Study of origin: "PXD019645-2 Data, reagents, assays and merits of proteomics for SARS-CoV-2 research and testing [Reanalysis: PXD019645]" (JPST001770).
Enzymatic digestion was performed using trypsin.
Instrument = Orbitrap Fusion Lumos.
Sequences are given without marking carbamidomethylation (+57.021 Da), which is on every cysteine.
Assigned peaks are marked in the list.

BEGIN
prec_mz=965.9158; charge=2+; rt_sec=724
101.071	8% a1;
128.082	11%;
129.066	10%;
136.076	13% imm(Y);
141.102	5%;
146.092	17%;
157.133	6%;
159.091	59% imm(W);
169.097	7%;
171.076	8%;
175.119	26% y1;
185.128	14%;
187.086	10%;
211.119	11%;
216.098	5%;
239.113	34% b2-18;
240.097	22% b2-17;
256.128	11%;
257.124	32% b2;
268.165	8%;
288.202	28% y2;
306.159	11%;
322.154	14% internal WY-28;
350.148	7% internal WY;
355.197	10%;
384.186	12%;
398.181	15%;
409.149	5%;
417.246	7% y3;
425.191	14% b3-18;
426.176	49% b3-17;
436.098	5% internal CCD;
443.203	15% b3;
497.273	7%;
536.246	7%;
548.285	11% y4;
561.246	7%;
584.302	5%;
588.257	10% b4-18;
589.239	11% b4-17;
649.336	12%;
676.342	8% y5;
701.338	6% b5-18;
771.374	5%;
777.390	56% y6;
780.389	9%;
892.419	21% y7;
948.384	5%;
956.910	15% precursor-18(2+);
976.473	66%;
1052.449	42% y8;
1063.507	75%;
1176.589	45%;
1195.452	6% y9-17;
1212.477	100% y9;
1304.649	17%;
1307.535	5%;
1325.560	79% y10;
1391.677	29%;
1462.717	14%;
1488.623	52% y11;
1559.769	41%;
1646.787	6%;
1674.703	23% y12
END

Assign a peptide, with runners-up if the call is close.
{"QQWYLCCDTQMELR": 0.99}

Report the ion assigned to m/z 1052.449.
The ion y8 gives the peak at m/z 1052.449; it corresponds to the last 8 residues (CDTQMELR), charge 1+.